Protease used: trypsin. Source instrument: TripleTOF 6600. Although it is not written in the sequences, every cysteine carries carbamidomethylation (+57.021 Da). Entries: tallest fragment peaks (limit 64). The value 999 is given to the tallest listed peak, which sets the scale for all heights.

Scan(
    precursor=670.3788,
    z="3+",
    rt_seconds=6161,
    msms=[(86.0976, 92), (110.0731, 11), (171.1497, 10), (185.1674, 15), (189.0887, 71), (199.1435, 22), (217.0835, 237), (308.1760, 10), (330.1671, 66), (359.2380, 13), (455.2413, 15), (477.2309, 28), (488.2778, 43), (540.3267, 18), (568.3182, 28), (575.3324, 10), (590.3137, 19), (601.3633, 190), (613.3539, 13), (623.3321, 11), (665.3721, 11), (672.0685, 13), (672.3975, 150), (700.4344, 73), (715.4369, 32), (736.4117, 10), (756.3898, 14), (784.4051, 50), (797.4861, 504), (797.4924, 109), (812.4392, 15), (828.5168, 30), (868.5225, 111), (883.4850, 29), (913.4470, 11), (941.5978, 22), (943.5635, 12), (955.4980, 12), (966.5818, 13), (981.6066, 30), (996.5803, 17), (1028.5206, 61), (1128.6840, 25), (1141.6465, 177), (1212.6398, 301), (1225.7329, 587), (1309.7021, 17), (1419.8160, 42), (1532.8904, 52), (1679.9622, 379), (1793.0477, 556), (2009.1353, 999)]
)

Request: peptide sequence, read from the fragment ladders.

The precursor at m/z 670.3788, charge 3+, has a neutral mass of 2008.115 Da.

Series: y; read from: C-terminus; start: water plus a proton (19.018):
y ion 359.2380: +340.2202 = a stretch of undetermined residues
y ion 488.2778: +129.0398 = E
y ion 601.3633: +113.0855 = L/I
y ion 700.4344: +99.0711 = V
y ion 797.4861: +97.0517 = P
y ion 868.5225: +71.0364 = A
y ion 981.6066: +113.0841 = L/I
y ion 1128.6840: +147.0774 = F
y ion 1225.7329: +97.0489 = P
y ion 1419.8160: +194.0831 = possibly G + H (order not shown)
y ion 1532.8904: +113.0744 = L/I
y ion 1679.9622: +147.0718 = F
y ion 1793.0477: +113.0855 = L/I
From the final y ion to the whole peptide (MH+): 216.07 = possibly D + T, or E + S (order not shown)

b series, read from the N-terminus, beginning at a proton (1.007):
b2 217.0835: +216.0762 = possibly D + T, or E + S (order not shown)
b3 330.1671: +113.0836 = L/I
b4 477.2309: +147.0638 = F
b5 590.3137: +113.0828 = L/I
b7 784.4051: +194.0914 = possibly G + H, or P + P (order not shown)
b9 1028.5206: +244.1155 = possibly F + P, or L/I + M (order not shown)
b11 1212.6398: +184.1192 = possibly A + L/I (order not shown)
b12 1309.7021: +97.0623 = P

These singly charged ions give only part of the sequence: {216.0762}LFL{194.0914}PFLAPVLE{340.2202}. L = Leu or Ile.

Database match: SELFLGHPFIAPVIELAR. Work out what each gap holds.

216.0762: SE, 216.075 by calculation
194.0914: GH, 194.080 by calculation
340.2202: LAR, 340.222 by calculation
Total: 2008.115 Da calculated, 2008.115 Da from the precursor.

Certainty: confident, 99%
Ions assigned: 359.2380 (y3+ +LAR); 488.2778 (y4+ +E); 601.3633 (y5+ +I); 700.4344 (y6+ +V); 797.4861 (y7+ +P); 868.5225 (y8+ +A); 981.6066 (y9+ +I); 1128.6840 (y10+ +F); 1225.7329 (y11+ +P); 1419.8160 (y13+ +GH); 1532.8904 (y14+ +L); 1679.9622 (y15+ +F); 1793.0477 (y16+ +L); 217.0835 (b2+ +SE); 330.1671 (b3+ +L); 477.2309 (b4+ +F); 590.3137 (b5+ +L); 784.4051 (b7+ +GH); 1028.5206 (b9+ +PF); 1212.6398 (b11+ +IA); 1309.7021 (b12+ +P); 189.0887 (a2+); 455.2413 (internal-FLGH); 86.0976 (immonium L/I); 110.0731 (immonium H)